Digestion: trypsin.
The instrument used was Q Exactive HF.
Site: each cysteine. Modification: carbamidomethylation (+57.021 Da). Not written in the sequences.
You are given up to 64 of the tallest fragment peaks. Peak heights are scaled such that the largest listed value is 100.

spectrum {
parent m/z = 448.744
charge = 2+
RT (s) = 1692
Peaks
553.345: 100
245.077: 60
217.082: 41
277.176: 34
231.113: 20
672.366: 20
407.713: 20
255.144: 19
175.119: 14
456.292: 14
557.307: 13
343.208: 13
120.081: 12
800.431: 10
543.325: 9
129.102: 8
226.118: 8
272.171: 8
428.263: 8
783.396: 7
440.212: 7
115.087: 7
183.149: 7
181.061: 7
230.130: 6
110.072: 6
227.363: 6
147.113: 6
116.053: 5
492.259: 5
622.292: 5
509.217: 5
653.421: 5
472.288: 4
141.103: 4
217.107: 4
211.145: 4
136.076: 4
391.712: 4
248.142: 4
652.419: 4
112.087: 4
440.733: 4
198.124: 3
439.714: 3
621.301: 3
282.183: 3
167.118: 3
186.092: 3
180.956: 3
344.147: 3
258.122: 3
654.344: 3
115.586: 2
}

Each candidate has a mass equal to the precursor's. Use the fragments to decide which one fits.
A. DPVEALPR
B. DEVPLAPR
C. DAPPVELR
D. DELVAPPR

B; DEVPLAPR. b and y ion matches: 3 for A, 9 for B, 1 for C and 4 for D.

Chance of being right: 99%
Peak annotations: imm. R-NH3 at 112.087; y1+ at 175.119; int PL-CO at 183.149; int PL at 211.145; a2+ at 217.082; b2+ at 245.077; y2-NH3+ at 255.144; y2+ at 272.171; y5++ at 277.176; int PLA at 282.183; y3+ at 343.208; b3+ at 344.147; y4+ at 456.292; y5+ at 553.345; y6+ at 652.419